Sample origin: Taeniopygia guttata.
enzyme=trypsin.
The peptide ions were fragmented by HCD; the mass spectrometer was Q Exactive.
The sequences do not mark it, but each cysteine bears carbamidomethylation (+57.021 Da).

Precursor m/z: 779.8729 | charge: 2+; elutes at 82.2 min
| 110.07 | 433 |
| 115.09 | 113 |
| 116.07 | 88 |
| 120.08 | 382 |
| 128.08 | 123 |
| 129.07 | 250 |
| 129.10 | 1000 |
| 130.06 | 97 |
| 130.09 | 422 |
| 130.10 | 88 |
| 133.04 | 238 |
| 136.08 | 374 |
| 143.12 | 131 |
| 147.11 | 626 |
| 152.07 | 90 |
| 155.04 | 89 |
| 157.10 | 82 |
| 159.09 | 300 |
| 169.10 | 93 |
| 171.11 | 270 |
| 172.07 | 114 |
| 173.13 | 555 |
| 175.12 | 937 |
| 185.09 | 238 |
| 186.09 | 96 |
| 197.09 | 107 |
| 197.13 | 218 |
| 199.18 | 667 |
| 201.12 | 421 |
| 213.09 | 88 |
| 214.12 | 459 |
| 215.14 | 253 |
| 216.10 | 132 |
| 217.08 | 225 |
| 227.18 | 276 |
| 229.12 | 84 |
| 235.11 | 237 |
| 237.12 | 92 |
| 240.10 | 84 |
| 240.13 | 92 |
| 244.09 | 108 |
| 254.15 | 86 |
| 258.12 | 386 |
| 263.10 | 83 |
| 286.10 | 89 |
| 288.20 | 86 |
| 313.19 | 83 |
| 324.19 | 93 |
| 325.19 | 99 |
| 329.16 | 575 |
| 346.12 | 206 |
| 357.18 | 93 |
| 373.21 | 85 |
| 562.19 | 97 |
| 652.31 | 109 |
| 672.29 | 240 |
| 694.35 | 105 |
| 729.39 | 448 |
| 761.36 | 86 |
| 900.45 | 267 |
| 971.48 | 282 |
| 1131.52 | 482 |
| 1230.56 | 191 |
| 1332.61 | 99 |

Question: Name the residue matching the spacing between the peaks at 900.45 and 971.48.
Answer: Observed difference: 71.03. Matching residue: alanine (A). Residue mass: 71.04.

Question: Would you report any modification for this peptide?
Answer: No, nothing to report.

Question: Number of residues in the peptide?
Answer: The peptide has 14 residues.

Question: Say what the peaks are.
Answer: [(175.12, "y1+ +R"), (288.20, "y2+ +I"), (729.39, "y6+"), (900.45, "y8+ +GN"), (971.48, "y9+ +A"), (1131.52, "y10+ +C"), (258.12, "b2+ +WA"), (329.16, "b3+ +A"), (357.18, "int. NEI"), (133.04, "imm(C(cam))"), (159.09, "imm(W)")]

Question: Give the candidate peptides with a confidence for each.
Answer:
  WAAVCAGNPTNEIR (confidence 99%)

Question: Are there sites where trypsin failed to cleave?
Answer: Count: 0.

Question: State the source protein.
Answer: Leukocyte cell derived chemotaxin 2 (LECT2, H0YSK8), residues 179 to 192.

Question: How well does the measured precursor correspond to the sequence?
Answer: The mass error is -2.9 ppm, as the calculated m/z is 779.8752.